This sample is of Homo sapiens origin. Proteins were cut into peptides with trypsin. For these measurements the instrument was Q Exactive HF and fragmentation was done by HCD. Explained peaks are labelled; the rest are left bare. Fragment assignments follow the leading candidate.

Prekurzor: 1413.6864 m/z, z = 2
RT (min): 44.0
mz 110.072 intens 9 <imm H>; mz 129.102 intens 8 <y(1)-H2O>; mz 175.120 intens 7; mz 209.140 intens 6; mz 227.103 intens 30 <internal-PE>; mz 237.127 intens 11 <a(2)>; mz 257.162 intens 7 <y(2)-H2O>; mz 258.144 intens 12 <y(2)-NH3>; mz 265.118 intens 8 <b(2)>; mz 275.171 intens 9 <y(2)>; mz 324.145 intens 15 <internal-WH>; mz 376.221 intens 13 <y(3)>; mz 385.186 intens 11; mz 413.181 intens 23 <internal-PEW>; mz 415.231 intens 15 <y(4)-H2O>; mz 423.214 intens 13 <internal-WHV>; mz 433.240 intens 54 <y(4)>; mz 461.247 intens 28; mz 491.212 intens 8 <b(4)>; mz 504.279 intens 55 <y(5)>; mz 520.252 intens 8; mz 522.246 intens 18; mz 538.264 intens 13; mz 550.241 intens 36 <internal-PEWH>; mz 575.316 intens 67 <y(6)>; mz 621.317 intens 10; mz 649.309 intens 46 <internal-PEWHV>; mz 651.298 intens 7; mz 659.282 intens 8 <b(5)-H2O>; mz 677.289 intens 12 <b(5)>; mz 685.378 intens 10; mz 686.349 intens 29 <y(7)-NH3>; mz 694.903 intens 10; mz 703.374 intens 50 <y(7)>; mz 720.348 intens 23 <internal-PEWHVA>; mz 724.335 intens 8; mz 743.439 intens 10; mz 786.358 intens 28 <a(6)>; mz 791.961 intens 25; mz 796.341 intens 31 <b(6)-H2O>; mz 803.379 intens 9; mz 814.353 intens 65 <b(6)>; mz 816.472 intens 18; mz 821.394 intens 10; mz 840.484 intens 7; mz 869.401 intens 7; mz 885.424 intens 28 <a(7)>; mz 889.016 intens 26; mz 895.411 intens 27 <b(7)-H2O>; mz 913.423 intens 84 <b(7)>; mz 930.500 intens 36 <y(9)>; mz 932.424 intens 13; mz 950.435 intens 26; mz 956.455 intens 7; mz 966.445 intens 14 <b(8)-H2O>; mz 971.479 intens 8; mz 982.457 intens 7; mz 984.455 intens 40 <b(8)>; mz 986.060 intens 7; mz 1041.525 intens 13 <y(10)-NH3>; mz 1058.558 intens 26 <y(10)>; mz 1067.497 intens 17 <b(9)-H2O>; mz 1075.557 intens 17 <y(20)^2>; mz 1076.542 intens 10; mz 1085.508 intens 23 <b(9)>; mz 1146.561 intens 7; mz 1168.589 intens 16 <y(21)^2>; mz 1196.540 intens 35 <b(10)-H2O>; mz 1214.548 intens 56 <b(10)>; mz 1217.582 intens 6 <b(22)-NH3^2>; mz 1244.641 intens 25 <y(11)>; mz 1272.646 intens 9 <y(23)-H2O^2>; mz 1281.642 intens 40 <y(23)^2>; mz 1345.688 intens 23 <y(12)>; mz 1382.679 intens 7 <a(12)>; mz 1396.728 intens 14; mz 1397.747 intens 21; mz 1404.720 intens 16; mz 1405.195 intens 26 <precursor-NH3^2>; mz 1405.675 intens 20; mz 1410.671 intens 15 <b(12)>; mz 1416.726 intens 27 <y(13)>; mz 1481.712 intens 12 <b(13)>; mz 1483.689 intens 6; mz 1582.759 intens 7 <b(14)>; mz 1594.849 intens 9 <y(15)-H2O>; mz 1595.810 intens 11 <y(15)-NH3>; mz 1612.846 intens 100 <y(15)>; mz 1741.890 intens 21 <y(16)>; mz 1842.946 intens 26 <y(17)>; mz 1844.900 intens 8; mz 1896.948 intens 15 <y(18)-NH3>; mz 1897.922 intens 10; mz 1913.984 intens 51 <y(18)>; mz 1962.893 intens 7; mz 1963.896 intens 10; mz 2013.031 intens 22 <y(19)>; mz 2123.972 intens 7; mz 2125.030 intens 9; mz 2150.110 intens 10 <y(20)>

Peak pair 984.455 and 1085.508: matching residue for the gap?
A residue mass of 101.048, that of threonine (T), matches the observed gap of 101.053.

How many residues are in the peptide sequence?
25 residues in total.

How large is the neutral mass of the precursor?
The calculation (m/z − 1.00728) × 2 returns 2825.358 Da.

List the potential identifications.
* TYPEWHVATEPVATWQNIQAAGTQK: 90%

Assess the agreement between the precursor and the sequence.
theoretical_mz=1413.6959; error=-6.7 ppm.